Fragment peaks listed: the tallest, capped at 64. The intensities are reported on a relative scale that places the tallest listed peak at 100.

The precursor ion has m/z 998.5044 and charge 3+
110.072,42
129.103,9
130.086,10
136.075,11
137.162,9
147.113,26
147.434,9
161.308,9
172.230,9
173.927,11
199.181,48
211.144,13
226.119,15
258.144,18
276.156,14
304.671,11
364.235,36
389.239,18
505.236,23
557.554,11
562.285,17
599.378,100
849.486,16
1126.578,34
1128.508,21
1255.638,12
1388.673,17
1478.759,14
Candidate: LIHSSSRPDELIEQM(ox)QTYSYPILEK
Confidence in the match: 90%
Calculated monoisotopic mass: 2992.4852 Da
Mass error: +2.1 ppm
Matched intensity: 62%
Backbone bonds with an ion: 6 of 24
Protein: Cytokinin riboside 5'-monophosphate phosphoribohydrolase (yvdD, A0A8I2B7M6)
Observed mass: 2992.491 Da
Assigned peaks:
599.378,y5+
199.181,a2+
110.072,immonium H
364.235,b3+
147.113,y1+
258.144,y2-H2O+
389.239,y3+
1388.673,y11+
276.156,y2+
211.144,internal PI
136.075,immonium Y
130.086,y1-NH3+
129.103,y1-H2O+

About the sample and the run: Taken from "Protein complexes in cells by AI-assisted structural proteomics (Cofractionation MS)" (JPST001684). Biological source: Bacillus subtilis subsp. subtilis str. 168. Recorded for this sample: strain: 168. Protease for the digest: trypsin. The mass spectrometer used for acquisition was Q Exactive.